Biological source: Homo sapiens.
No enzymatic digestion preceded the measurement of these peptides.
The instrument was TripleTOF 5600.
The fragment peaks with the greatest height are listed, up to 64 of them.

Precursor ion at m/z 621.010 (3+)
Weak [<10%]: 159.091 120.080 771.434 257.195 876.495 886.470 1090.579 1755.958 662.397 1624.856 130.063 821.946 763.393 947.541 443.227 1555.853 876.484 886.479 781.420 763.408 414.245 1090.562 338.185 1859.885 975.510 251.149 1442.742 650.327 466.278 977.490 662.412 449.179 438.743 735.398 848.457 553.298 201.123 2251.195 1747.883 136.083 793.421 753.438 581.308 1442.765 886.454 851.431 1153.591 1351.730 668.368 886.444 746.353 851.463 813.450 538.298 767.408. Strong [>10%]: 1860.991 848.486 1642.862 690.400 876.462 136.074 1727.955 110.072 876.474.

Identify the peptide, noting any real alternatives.
LSGRLYWVDSKLHSIS
Est. probability: 99%
Alternatives: none in contention

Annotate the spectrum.
m/z 110.072: imm H
m/z 136.074: imm Y
m/z 159.091: imm W
m/z 201.123: b2+
m/z 338.185: int(LHS)
m/z 414.245: b4+
m/z 438.743: b7++
m/z 443.227: y4+
m/z 466.278: int(SKLH)
m/z 538.298: y5-H2O+
m/z 662.397: a6+
m/z 690.400: b6+
m/z 753.438: y7-H2O+
m/z 771.434: y7+
m/z 793.421: y13-H2O++
m/z 813.450: b14-NH3++
m/z 821.946: b14++
m/z 848.486: a7+
m/z 876.474: b7+
m/z 886.470: y8+
m/z 947.541: a8+
m/z 975.510: b8+
m/z 1090.562: b9+
m/z 1153.591: y10-H2O+
m/z 1555.853: b13+
m/z 1624.856: b14-H2O+
m/z 1642.862: b14+
m/z 1727.955: a15+
m/z 1747.883: y15+
m/z 1755.958: b15+
m/z 1860.991: p+

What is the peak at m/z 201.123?
m/z 201.123, ion b2+, the first 2 residues (LS), charge 1+.

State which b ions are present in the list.
b2, b4, b6, b7, b8, b9, b13, b14 and b15.

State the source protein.
Low-density lipoprotein receptor (LDLR, P01130), residues 571 to 586.

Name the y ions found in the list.
y4, y7, y8 and y15.